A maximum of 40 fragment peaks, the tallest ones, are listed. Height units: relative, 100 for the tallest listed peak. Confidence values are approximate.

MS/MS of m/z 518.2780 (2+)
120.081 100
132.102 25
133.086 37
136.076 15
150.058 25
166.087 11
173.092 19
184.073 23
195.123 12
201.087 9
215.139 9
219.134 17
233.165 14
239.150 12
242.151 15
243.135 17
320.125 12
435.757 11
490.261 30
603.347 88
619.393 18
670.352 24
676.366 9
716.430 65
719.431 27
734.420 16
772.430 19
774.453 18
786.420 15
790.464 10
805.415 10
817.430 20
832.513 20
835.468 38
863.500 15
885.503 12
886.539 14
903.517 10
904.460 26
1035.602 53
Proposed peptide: GDFLIRDSL
Assignment confidence: 99%
Could also be: none found
Mods: none | Calculated monoisotopic mass: 1034.5397 Da | Cleavages seen: 6 of 8 | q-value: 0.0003 | Protein: SH2 domain-containing protein 3C (SH2D3C, Q8N5H7) | Location: 238-246 | Measured neutral mass: 1034.541 Da | Order taken from the database: G1-D2, R6-D7
Peaks accounted for: y1 = 132.10, y2 = 219.13, y4 = 490.26, y5 = 603.35, y6 = 716.43, y7 = 863.50, b3 = 320.13, b8 = 904.46, F immonium = 120.08

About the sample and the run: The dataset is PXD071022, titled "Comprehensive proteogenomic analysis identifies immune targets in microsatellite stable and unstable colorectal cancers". The analysed material came from Homo sapiens. No enzymatic digestion preceded the measurement of these peptides. The experiment used Orbitrap Ascend as its mass spectrometer.